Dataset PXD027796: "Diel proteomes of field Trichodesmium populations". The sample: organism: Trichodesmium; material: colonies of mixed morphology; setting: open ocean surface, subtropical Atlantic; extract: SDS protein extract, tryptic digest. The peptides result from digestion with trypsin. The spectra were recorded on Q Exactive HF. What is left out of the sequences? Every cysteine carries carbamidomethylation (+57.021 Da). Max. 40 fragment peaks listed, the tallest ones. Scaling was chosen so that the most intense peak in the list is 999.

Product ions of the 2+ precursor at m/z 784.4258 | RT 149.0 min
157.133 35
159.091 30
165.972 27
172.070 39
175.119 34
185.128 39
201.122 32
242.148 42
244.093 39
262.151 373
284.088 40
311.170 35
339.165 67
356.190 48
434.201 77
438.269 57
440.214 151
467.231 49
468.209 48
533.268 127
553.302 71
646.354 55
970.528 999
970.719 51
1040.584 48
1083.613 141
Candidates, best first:
1. LAGNELPNLIVGDSR (confidence 0.99)
Formula: C67H114N20O23; Theoretical neutral mass: 1566.8366 Da; Mass error: +0.3 ppm; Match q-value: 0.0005; Measured neutral mass: 1566.837 Da
Peak assignments: a2 = 157.133 | internal-GN = 172.070 | y1 = 175.119 | b2 = 185.128 | b3 = 242.148 | internal-NE = 244.093 | y2 = 262.151 | b4-17 = 339.165 | b4 = 356.190 | y4 = 434.201 | internal-LPNL = 438.269 | b5-18 = 467.231 | b5-17 = 468.209 | y5 = 533.268 | y6 = 646.354 | y9 = 970.528 | y10 = 1083.613